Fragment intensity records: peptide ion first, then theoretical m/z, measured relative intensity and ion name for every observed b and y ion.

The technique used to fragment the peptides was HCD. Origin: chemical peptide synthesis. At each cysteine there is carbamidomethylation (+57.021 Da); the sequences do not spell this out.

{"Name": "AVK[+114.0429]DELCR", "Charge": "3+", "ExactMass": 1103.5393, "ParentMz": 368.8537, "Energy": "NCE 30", "mzs": [171.113,175.119,224.620,335.150,413.251,448.234,467.724,577.276,692.303,934.441], "intensities": [250,490,30,1000,30,650,100,540,950,30], "label": ["b2","y1","y3++","y2","b3","y3","y6++","y4","y5","y6"]}

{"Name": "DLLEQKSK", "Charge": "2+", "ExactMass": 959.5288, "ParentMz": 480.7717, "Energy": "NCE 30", "mzs": [147.113,229.118,234.145,342.202,362.240,366.716,423.258,490.298,619.341,732.425,814.430], "intensities": [680,720,160,130,110,300,140,290,750,1000,110], "label": ["y1","b2","y2","b3","y3","y6++","y7++","y4","y5","y6","b7"]}

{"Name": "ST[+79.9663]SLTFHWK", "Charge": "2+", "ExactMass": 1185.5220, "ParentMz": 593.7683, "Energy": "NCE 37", "mzs": [147.113,333.192,470.251,617.319,718.367,831.451,918.483], "intensities": [410,890,610,350,1000,400,290], "label": ["y1","y2","y3","y4","y5","y6","y7"]}

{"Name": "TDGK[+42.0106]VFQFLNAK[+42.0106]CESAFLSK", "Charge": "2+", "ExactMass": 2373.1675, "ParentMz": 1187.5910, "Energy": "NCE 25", "mzs": [147.113,234.145,347.229,444.209,494.297,543.277,565.334,652.366,690.346,781.409,818.404,916.456,941.440,965.473,1078.557,1079.554,1111.545,1182.582,1192.600,1263.637,1296.625,1409.709,1433.742,1556.778,1684.836,1831.905,1930.973], "intensities": [40,460,490,880,430,830,230,260,280,250,390,40,620,420,360,330,510,620,150,240,1000,700,130,660,320,420,70], "label": ["y1","y2","y3","b4","y4","b5","y5","y6","b6","y7","b7","y15++","y8","b8","b9","y18++","y9","y10","b10","b11","y11","y12","b12","y13","y14","y15","y16"]}